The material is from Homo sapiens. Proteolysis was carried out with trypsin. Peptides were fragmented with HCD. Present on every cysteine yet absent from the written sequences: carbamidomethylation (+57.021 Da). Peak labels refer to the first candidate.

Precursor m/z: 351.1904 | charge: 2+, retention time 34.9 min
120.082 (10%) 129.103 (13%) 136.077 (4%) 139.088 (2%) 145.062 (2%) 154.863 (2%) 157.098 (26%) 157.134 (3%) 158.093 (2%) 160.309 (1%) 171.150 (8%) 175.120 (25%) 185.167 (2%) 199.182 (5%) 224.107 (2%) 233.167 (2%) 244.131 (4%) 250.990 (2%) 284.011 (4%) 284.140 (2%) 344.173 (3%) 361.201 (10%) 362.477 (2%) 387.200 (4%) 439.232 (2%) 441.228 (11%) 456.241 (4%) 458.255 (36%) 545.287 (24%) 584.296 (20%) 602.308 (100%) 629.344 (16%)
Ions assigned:
y1+ +R: 175.12
y2+ +W: 361.20
y3+ +P: 458.26
y4+ +S: 545.29
y5+ +G: 602.31
b2+ +VG: 157.10
b3+ +S: 244.13
y1-NH3+: 158.09
y2-NH3+: 344.17
y3-NH3+: 441.23
y5-H2O+: 584.30
b2-H2O+: 139.09
a2+: 129.10
internal GS: 145.06
internal PW: 284.14
Ranking:
1. VGSPWR (0.99)
Mods: none
Molecular formula: C32H48N10O8
Monoisotopic mass: 700.3657 Da
Explained intensity: 79%
Bond coverage: 5 of 5
Protein's organism: Homo sapiens
Observed mass: 700.366 Da